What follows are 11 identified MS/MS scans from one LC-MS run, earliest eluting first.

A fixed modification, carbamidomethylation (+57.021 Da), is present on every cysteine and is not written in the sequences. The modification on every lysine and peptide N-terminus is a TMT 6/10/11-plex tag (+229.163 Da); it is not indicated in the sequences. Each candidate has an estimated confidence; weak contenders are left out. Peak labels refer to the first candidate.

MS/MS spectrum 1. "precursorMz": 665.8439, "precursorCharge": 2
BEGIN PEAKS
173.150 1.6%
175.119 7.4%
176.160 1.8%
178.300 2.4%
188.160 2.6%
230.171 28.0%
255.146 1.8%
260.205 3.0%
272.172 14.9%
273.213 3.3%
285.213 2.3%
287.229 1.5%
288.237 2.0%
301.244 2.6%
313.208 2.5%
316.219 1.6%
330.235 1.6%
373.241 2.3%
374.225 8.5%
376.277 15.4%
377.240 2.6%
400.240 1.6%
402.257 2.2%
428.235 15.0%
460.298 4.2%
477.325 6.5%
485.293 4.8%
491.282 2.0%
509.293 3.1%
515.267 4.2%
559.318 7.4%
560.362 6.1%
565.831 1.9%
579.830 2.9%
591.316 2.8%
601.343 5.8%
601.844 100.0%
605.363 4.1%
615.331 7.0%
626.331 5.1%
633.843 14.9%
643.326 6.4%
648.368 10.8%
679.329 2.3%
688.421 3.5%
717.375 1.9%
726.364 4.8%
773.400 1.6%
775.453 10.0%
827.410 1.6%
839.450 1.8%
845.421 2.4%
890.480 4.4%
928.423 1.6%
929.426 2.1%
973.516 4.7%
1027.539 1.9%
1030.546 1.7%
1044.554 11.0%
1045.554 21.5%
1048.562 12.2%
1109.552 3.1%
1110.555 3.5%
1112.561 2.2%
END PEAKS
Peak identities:
ion	m/z
y1+	376.277
y2+	477.325
y5+	839.450
y2-NH3+	460.298
y3-CH4SO+	560.362
y4-CH4SO+	688.421
y5-CH4SO+	775.453
y6-CH4SO+	890.480
b2-CH4SO+	428.235
b3-CH4SO+	515.267
b4-CH4SO+	643.326
prec-CH4SO++	633.843
tag ion	230.171
Assignment: M(ox)DSQM(ox)TK (confidence 90%)
Order not fixed by the main ion series: M1-D2, S3-M5

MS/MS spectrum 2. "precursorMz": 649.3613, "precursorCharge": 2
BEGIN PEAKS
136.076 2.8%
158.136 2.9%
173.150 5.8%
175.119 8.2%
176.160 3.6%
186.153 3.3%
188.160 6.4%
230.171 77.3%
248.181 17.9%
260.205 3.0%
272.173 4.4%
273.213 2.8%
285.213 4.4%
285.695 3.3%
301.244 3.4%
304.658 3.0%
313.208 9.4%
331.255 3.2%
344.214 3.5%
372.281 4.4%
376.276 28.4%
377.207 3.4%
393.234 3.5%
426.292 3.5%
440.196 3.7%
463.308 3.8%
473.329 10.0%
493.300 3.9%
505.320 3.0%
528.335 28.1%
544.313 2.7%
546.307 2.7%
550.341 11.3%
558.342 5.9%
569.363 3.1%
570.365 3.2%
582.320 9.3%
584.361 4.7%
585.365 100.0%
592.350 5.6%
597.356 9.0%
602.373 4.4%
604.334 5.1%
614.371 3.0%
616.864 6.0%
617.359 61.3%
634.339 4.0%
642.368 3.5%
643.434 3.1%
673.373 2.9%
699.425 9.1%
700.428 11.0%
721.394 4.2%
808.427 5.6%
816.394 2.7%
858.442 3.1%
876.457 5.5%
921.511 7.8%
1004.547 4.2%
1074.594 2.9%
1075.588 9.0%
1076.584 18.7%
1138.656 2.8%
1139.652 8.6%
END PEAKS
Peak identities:
ion	m/z
y1+	376.276
y2+	505.320
y3+	592.350
y4+	721.394
y5+	808.427
y6+	921.511
b1+	377.207
b2-CH4SO+	426.292
b4-CH4SO+	642.368
b6-CH4SO+	858.442
prec-CH4SO++	617.359
tag ion	230.171
Assignment: M(ox)LSESEK (confidence 90%)
Order not fixed by the main ion series: none

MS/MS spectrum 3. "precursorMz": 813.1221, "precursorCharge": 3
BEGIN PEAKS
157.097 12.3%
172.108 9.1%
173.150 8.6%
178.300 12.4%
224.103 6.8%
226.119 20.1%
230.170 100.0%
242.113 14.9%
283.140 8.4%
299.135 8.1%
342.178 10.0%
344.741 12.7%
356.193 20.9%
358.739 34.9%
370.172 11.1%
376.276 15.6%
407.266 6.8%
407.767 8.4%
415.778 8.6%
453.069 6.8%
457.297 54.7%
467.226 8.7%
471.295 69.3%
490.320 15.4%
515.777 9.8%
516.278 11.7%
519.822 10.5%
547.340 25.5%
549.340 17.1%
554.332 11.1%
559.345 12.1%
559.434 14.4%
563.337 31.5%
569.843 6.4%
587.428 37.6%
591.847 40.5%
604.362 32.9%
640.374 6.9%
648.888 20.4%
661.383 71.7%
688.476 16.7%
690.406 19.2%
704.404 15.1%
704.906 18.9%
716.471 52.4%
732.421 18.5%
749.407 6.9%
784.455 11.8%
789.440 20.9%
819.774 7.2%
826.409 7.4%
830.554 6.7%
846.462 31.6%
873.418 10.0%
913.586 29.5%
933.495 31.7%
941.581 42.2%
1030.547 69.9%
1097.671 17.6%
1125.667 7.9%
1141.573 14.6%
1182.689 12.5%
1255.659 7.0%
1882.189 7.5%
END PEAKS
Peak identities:
ion	m/z
y1+	376.276
y3+	490.320
y4+	547.340
y5+	604.362
y6+	661.383
y7+	732.421
y8+	789.440
y9+	846.462
y10+	933.495
y11+	1030.547
y11++	515.777
y13+	1255.659
b1+	587.428
b2+	716.471
b2++	358.739
b3++	407.266
b4+	941.581
b4++	471.295
b5++	519.822
b6+	1125.667
b6++	563.337
b7+	1182.689
b7++	591.847
b8++	640.374
b9++	704.404
y12-NH3+	1141.573
b6-H2O++	554.332
a1+	559.434
a2+	688.476
a4+	913.586
a6+	1097.671
int PSG-H2O	224.103
int PQ	226.119
int PSG	242.113
int GPQ	283.140
int PSGG	299.135
int QPSG	370.172
int PQPSG	467.226
tag ion	230.170
y11++ iso1	516.278
b9++ iso1	704.906
Assignment: KEPQPSGPQPSGGAGGGGGK (confidence 99%)
Order not fixed by the main ion series: none

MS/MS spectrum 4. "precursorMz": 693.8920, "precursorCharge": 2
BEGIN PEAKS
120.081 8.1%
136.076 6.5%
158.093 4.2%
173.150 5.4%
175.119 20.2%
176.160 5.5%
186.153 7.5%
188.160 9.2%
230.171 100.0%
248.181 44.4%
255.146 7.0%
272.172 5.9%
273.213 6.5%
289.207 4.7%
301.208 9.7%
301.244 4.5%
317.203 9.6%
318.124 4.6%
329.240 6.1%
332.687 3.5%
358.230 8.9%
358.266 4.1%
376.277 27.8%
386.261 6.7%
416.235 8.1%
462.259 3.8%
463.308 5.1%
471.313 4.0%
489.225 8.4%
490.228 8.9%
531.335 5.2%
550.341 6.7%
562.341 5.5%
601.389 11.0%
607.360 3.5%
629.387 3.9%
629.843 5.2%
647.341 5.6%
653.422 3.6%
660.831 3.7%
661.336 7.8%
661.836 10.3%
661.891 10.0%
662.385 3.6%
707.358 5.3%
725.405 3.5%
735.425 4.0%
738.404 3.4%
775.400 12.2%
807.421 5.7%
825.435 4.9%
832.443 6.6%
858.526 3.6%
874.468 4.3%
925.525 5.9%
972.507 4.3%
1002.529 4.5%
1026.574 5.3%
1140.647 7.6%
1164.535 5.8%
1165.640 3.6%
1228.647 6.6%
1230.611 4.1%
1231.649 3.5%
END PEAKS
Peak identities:
ion	m/z
y1+	175.119
y2+	272.172
y8+	925.525
y9+	1026.574
b2+	462.259
b4+	647.341
b5+	775.400
b6+	874.468
b7+	1002.529
y1-NH3+	158.093
y2-NH3+	255.146
tag ion	230.171
Assignment: MTANQVQIPR (confidence 90%)
Order not fixed by the main ion series: A3-N4

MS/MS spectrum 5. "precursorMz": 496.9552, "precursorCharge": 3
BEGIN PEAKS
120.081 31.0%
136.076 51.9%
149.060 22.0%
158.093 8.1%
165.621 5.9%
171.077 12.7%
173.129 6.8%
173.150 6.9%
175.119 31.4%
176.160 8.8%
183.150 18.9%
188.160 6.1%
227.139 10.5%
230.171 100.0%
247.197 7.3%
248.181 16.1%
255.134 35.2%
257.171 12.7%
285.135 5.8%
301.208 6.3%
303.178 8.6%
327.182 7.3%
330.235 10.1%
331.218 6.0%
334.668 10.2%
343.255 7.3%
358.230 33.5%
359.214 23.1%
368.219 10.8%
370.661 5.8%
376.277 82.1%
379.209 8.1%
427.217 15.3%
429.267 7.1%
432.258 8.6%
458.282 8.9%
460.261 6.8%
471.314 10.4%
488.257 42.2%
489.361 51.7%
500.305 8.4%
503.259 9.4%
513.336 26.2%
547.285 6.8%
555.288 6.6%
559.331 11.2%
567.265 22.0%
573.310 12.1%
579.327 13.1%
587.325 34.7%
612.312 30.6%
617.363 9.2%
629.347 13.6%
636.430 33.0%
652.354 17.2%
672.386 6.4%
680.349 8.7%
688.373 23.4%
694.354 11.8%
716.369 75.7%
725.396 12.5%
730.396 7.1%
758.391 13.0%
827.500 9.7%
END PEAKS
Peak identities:
ion	m/z
y1+	376.277
y2+	489.361
y3+	636.430
b1+	359.214
b2+	488.257
b3+	587.325
b4+	716.369
b5++	427.217
a1+	331.218
a2+	460.261
a3+	559.331
a4+	688.373
F immonium	120.081
tag ion	230.171
Assignment: EEVEHFLK (confidence 99%)
Order not fixed by the main ion series: none

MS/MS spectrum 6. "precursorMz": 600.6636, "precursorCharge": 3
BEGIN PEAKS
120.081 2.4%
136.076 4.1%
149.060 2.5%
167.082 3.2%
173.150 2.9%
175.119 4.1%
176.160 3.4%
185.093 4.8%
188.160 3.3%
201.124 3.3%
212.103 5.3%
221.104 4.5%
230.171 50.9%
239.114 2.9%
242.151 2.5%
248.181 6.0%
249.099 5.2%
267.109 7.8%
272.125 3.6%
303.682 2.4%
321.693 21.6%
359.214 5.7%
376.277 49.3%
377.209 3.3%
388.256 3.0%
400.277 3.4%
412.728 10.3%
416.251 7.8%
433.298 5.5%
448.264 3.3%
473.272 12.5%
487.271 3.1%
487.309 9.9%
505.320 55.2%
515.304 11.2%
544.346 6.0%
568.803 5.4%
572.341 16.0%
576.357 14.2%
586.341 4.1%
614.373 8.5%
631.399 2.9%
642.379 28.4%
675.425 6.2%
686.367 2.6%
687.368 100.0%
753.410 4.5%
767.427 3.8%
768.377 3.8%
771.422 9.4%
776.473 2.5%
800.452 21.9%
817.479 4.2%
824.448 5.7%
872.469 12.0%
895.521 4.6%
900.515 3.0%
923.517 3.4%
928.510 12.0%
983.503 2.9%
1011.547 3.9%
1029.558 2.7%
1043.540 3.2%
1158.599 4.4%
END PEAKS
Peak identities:
ion	m/z
y1+	376.277
y2+	505.320
y3+	642.379
y3++	321.693
y4+	771.422
y5+	872.469
b1+	416.251
b2+	473.272
b3+	572.341
b4+	687.368
b5+	800.452
b6+	928.510
b7+	1029.558
b8+	1158.599
y2-H2O+	487.309
y4-H2O+	753.410
y4-H2O++	377.209
y6-NH3+	983.503
b7-H2O+	1011.547
a1+	388.256
a3+	544.346
a6+	900.515
int EH-CO	239.114
int LQ	242.151
int EH-H2O	249.099
int EH	267.109
int GVD	272.125
tag ion	230.171
Assignment: WGVDLQTEHEK (confidence 99%)
Order not fixed by the main ion series: none

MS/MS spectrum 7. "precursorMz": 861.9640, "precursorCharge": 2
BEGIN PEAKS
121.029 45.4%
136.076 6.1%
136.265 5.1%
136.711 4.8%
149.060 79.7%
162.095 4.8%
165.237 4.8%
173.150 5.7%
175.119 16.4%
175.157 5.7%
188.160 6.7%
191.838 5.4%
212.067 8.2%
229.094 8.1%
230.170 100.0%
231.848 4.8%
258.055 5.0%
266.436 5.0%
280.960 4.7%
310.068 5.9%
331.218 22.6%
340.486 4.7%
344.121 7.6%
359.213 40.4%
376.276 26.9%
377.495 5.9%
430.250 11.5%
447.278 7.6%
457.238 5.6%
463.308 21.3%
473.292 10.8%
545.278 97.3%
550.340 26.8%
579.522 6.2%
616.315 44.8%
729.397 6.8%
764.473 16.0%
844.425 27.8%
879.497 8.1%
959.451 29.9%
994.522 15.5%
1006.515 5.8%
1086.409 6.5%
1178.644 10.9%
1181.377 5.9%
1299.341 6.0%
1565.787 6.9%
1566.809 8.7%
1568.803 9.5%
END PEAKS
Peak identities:
ion	m/z
y1+	376.276
y2+	463.308
y3+	550.340
y5+	764.473
y6+	879.497
y7+	994.522
y9+	1178.644
b1+	359.213
b2+	430.250
b3+	545.278
b4+	616.315
b5+	729.397
b6+	844.425
b7+	959.451
a1+	331.218
tag ion	230.170
Assignment: EADAIDDTLSSK (confidence 99%)
Order not fixed by the main ion series: T8-L9

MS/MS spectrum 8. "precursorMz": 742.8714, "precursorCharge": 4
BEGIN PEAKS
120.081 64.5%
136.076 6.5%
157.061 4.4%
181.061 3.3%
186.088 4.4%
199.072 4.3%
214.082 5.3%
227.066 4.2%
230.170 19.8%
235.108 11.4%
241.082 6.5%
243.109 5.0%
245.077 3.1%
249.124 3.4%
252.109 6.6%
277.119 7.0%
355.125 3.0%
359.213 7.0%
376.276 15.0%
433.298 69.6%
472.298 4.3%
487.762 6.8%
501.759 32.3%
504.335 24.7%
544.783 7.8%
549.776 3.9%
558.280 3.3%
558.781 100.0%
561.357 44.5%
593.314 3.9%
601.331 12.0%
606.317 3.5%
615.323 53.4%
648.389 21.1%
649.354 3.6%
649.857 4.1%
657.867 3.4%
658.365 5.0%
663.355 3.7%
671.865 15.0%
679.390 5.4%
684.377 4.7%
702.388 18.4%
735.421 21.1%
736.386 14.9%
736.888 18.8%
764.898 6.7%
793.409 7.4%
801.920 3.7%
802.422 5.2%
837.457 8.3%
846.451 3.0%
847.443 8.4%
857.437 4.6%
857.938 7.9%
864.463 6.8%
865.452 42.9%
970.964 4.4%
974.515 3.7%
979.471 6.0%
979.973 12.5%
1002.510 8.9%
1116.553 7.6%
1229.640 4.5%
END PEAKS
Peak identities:
ion	m/z
y1+	376.276
y2+	433.298
y3+	504.335
y4+	561.357
y5+	648.389
y6+	735.421
y7+	864.463
b1+	359.213
b2+	472.298
b4+	702.388
b5+	865.452
b6+	1002.510
b6++	501.759
b7+	1116.553
b7++	558.781
b8+	1229.640
b8++	615.323
b9++	671.865
b10++	736.386
b11++	764.898
b12++	793.409
b13++	857.437
b15++	979.471
y7-H2O+	846.451
b4-H2O+	684.377
b5-H2O+	847.443
b7-H2O++	549.776
b8-H2O++	606.317
b9-NH3++	663.355
b15-NH3++	970.964
a5+	837.457
a6+	974.515
int GQ	186.088
int ED-H2O	227.066
int GGQ	243.109
int ED	245.077
int FE-CO	249.124
int HN	252.109
int FE	277.119
F immonium	120.081
Y immonium	136.076
tag ion	230.170
b10++ iso1	736.888
b13++ iso1	857.938
b15++ iso1	979.973
Assignment: EIETYHNLLEGGQEDFESSGAGK (confidence 99%)
Order not fixed by the main ion series: E3-T4, E14-D15

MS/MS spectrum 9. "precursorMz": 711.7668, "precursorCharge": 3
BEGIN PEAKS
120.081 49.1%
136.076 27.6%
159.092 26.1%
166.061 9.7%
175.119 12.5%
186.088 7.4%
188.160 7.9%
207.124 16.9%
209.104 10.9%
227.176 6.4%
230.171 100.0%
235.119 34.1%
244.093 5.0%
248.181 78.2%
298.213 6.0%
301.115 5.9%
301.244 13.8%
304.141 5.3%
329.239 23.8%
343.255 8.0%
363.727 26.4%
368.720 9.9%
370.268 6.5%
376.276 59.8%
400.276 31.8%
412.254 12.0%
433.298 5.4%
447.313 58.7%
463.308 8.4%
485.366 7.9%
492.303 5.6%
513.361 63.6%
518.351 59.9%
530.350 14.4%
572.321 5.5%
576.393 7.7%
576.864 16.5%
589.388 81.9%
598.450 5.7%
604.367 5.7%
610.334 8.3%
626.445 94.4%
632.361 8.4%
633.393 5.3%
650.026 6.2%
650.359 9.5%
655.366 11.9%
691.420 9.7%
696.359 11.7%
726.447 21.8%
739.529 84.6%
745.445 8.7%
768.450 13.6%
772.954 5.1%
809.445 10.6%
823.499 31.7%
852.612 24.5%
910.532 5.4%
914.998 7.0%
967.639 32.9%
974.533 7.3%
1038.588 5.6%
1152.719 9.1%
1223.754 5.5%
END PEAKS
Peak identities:
ion	m/z
y1+	376.276
y2+	447.313
y3+	518.351
y4+	589.388
y5+	726.447
y5++	363.727
y6+	823.499
y6++	412.254
y7+	910.532
y9+	1038.588
b1+	329.239
b2+	400.276
b3+	513.361
b4+	626.445
b5+	739.529
b6+	852.612
b7+	967.639
b9+	1152.719
b10+	1223.754
b13++	772.954
a1+	301.244
a3+	485.366
a4+	598.450
int QG	186.088
int PH-CO	207.124
int HA	209.104
int LL	227.176
int PH	235.119
int DQ	244.093
int ALL	298.213
int DQG	301.115
tag ion	230.171
Assignment: VALLLLDQGASPHAAAK (confidence 99%)
Order not fixed by the main ion series: none

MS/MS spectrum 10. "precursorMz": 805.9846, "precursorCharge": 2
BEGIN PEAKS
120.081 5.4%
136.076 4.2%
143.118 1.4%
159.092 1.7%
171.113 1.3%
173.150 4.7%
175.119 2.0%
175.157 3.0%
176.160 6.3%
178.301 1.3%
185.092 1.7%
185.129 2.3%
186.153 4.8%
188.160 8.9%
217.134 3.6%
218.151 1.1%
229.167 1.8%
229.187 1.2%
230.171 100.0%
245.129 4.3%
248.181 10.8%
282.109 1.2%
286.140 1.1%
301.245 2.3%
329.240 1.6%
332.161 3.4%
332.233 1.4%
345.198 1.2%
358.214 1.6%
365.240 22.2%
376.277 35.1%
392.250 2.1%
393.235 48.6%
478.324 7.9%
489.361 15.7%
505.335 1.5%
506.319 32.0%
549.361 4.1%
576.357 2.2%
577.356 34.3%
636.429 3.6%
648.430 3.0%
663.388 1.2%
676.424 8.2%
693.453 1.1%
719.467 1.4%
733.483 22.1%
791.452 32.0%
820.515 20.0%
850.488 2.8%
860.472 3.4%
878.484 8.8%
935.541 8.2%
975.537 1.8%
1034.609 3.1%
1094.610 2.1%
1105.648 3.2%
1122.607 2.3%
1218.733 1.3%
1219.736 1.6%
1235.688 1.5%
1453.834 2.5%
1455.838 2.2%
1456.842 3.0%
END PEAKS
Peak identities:
ion	m/z
y1+	376.277
y2+	489.361
y3+	636.429
y4+	733.483
y5+	820.515
y6+	935.541
y7+	1034.609
y8+	1105.648
y9+	1218.733
b1+	393.235
b2+	506.319
b3+	577.356
b4+	676.424
b5+	791.452
b6+	878.484
b7+	975.537
b8+	1122.607
b9+	1235.688
b6-H2O+	860.472
a1+	365.240
a2+	478.324
a3+	549.361
a4+	648.430
a6+	850.488
a8+	1094.610
int AV-CO	143.118
int AV	171.113
int SP	185.092
int LA	185.129
int PF-CO	217.134
int PF	245.129
int AVD	286.140
int SPF	332.161
int PFL	358.214
F immonium	120.081
Y immonium	136.076
tag ion	230.171
y9+ iso1	1219.736
Assignment: YLAVDSPFLK (confidence 99%)
Order not fixed by the main ion series: none

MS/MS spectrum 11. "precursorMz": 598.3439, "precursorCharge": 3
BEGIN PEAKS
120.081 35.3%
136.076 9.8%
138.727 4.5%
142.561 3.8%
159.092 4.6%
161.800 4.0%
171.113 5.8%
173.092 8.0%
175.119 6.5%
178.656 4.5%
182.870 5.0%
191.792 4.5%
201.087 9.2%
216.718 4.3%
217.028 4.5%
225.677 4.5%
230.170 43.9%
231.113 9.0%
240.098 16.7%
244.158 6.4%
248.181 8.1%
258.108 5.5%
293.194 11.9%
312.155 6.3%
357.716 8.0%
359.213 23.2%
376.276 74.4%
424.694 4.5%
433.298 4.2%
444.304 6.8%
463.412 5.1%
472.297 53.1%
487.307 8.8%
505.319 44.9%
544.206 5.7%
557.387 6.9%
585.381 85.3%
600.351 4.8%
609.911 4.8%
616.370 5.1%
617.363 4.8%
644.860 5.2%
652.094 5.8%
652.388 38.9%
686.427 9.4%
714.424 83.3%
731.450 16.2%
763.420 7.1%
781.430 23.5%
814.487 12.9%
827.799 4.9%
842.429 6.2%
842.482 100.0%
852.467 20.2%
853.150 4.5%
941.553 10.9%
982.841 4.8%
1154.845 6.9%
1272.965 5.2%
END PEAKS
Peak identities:
ion	m/z
y1+	376.276
y2+	505.319
y3+	652.388
y4+	781.430
y5+	852.467
b1+	359.213
b2+	472.297
b3+	585.381
b4+	714.424
b5+	842.482
b6+	941.553
y2-H2O+	487.307
y2-H2O++	244.158
y4-H2O+	763.420
a2+	444.304
a3+	557.387
a4+	686.427
a5+	814.487
int VA	171.113
int AE-CO	173.092
int AE	201.087
int EQ-H2O	240.098
int EQ	258.108
F immonium	120.081
tag ion	230.170
Assignment: ELLEQVAEFEK (confidence 99%)
Order not fixed by the main ion series: none

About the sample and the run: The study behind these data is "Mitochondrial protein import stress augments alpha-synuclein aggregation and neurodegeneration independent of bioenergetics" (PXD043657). Organism(s): Mus musculus. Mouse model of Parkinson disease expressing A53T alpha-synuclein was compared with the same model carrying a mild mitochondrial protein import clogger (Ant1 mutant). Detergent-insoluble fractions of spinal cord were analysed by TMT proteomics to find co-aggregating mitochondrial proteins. Experimental condition: material: spinal cord, Triton X-100 insoluble fraction; extract: 0.5% Triton X-100 insoluble fraction. The protein sample was treated with trypsin for digestion. The mass spectrometer used for acquisition was Orbitrap Fusion Lumos.